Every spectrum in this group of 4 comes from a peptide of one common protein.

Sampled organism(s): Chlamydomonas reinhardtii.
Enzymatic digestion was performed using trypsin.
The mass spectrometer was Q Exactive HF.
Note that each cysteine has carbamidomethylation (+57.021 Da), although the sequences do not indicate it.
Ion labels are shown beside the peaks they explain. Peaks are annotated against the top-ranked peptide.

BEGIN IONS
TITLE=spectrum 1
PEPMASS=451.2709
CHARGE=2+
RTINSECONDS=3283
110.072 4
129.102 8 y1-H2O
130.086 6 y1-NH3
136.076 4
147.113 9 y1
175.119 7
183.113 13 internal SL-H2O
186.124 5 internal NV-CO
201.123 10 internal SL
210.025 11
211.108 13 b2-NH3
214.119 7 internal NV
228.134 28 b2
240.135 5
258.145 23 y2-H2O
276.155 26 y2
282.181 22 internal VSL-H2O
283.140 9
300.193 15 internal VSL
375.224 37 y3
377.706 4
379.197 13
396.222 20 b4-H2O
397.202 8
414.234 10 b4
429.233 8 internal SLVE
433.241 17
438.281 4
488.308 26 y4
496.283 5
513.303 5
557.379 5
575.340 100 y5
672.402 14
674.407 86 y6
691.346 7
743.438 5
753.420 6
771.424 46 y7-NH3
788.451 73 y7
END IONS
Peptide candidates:
1) LNVSLVEK [0.99]

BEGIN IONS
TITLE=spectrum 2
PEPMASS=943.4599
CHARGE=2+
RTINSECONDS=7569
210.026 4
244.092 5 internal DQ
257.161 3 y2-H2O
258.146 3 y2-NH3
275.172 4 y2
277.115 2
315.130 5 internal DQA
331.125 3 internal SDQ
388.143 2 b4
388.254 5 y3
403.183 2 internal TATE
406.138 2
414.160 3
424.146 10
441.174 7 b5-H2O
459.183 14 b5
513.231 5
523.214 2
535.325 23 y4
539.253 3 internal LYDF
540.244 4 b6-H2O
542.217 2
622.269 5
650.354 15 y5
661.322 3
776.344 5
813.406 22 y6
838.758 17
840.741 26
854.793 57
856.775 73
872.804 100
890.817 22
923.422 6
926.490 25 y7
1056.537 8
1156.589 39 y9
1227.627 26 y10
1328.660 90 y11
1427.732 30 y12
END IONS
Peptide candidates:
1) GSDQAVTATELYDFIQK [0.99]

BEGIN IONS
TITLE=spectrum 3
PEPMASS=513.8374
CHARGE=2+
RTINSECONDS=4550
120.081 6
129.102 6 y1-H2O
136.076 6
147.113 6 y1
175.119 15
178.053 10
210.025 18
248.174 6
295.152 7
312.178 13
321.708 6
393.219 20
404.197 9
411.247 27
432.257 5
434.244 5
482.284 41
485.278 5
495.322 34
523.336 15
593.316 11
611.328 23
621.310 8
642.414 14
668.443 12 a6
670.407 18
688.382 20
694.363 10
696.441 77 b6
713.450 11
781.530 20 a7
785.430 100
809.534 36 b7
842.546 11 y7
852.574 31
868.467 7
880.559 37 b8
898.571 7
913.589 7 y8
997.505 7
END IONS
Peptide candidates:
1) LAIRLELAK [0.99]

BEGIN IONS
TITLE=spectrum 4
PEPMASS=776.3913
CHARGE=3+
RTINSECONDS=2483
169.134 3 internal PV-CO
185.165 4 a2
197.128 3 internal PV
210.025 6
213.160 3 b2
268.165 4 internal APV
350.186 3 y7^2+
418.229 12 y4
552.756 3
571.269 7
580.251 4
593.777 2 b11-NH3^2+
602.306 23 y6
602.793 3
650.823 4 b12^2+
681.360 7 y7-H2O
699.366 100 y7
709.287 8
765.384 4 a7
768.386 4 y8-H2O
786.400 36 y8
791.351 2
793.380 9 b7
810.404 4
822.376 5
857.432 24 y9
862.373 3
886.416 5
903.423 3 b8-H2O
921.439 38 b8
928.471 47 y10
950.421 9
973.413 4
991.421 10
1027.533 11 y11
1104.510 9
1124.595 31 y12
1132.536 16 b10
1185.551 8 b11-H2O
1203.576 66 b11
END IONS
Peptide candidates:
1) VLEEQGHQPNAPVAASPPSPSSK [0.99]

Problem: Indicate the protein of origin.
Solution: Mitochondrial proton/calcium exchanger protein (CHLRE_15g639150v5, A0A2K3CWS2).

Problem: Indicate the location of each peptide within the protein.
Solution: LAIRLELAK (295-303), GSDQAVTATELYDFIQK (322-338), LNVSLVEK (747-754), VLEEQGHQPNAPVAASPPSPSSK (883-905).

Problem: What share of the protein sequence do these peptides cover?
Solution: Coverage: 57 of 932 residues, 6%.